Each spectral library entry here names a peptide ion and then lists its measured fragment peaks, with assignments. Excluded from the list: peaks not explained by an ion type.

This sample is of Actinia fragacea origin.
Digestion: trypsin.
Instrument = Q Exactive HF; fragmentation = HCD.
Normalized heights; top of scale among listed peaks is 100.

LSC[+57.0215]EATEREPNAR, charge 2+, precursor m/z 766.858
112.087 12 R-NH3 immonium
133.043 21 C(cam) immonium
175.119 46 y1
201.124 11 b2
246.157 10 y2
343.144 16 b3-H2O
371.701 27 y6++
457.252 100 y4
486.746 8 y8++
522.265 43 y9++
586.296 13 y5
725.369 11 y6-NH3
757.858 48 p-H2O++
758.354 80 p-NH3++
854.410 11 y7-NH3
947.428 11 b8
955.460 30 y8-NH3
1026.495 31 y9-NH3
1048.472 19 a9
1076.464 40 b9
1155.539 11 y10-NH3
1330.606 11 a12
1358.600 17 b12
Certainty: almost certain

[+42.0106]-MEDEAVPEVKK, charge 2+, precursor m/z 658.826
102.056 29 E immonium
129.103 37 y1-H2O
146.064 30 a1
147.113 17 y1
174.059 34 b1
275.208 14 y2
326.171 20 internal VPE
356.109 12 internal EDE-H2O
374.120 15 internal EDE
418.128 18 b3
454.266 14 internal PEVK
547.171 24 b4
600.372 100 y5
618.208 13 b5
699.439 20 y6
770.478 24 y7
1014.547 22 y9
Certainty: almost certain

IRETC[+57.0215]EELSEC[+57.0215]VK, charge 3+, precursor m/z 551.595
102.056 74 E immonium
129.103 66 y1-H2O
130.087 20 y1-NH3
133.043 43 C(cam) immonium
147.113 41 y1
377.113 24 internal SEC[+57.0215]
406.213 31 y3
500.283 30 b4
535.253 22 y4
622.287 100 y5
660.314 44 b5
735.371 44 y6
761.360 30 a6
789.354 43 b6
918.397 50 b7
Certainty: almost certain

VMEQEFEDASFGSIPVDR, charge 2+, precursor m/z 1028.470
101.072 3 Q immonium
120.081 4 F immonium
175.119 22 y1
203.122 16 a2
231.117 12 b2
240.098 9 internal EQ-H2O
258.109 14 internal EQ
261.092 5 internal ME
277.119 3 internal EF
290.146 4 y2
360.159 7 b3
369.141 7 internal EQE-H2O
387.152 4 internal EQE
389.150 8 internal MEQ
392.146 3 internal FED
469.240 5 y4-NH3
486.267 100 y4
488.217 6 b4
518.192 7 internal MEQE
534.220 3 internal EQEF
599.350 8 y5
617.261 8 b5
686.385 6 y6
743.404 24 y7
764.326 4 b6
890.473 19 y8
977.505 28 y9
1008.396 3 b8
1048.542 23 y10
1163.568 27 y11
1274.593 3 y12-H2O
1292.611 27 y12
1439.679 29 y13
1568.719 14 y14
1679.748 4 y15-NH3
1825.815 3 y16
Certainty: almost certain